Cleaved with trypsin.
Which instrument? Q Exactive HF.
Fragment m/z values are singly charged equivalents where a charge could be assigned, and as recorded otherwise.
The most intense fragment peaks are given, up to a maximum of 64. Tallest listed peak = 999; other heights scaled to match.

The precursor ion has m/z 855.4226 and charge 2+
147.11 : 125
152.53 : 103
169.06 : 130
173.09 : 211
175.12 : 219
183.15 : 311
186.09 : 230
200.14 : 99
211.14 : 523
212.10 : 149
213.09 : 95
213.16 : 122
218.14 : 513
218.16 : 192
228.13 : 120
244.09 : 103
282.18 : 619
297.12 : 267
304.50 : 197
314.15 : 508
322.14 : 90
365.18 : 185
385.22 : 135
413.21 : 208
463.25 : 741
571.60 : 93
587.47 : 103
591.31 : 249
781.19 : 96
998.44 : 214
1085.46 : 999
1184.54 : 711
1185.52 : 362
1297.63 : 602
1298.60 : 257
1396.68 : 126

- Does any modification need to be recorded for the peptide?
  Modifications to report: none.

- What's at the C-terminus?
  R, arginine.

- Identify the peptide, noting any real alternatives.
  GQQVIVSYEDESSLR
Certainty: confident

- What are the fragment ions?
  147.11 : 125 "n/a"
152.53 : 103 "n/a"
169.06 : 130 "b2-NH3"
173.09 : 211 "n/a"
175.12 : 219 "y1"
183.15 : 311 "n/a"
186.09 : 230 "b2"
200.14 : 99 "internal-QV-CO"
211.14 : 523 "n/a"
212.10 : 149 "n/a"
213.09 : 95 "n/a"
213.16 : 122 "internal-VI"
218.14 : 513 "n/a"
218.16 : 192 "n/a"
228.13 : 120 "internal-QV"
244.09 : 103 "n/a"
282.18 : 619 "n/a"
297.12 : 267 "b3-NH3"
304.50 : 197 "n/a"
314.15 : 508 "b3"
322.14 : 90 "n/a"
365.18 : 185 "n/a"
385.22 : 135 "a4"
413.21 : 208 "b4"
463.25 : 741 "internal-IVSY"
571.60 : 93 "n/a"
587.47 : 103 "n/a"
591.31 : 249 "y5"
781.19 : 96 "n/a"
998.44 : 214 "y8"
1085.46 : 999 "y9"
1184.54 : 711 "y10"
1185.52 : 362 "n/a"
1297.63 : 602 "y11"
1298.60 : 257 "n/a"
1396.68 : 126 "y12"

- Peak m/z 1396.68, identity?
  The identity of the m/z 1396.68 peak is y12: the last 12 residues (VIVSYEDESSLR), charge 1+.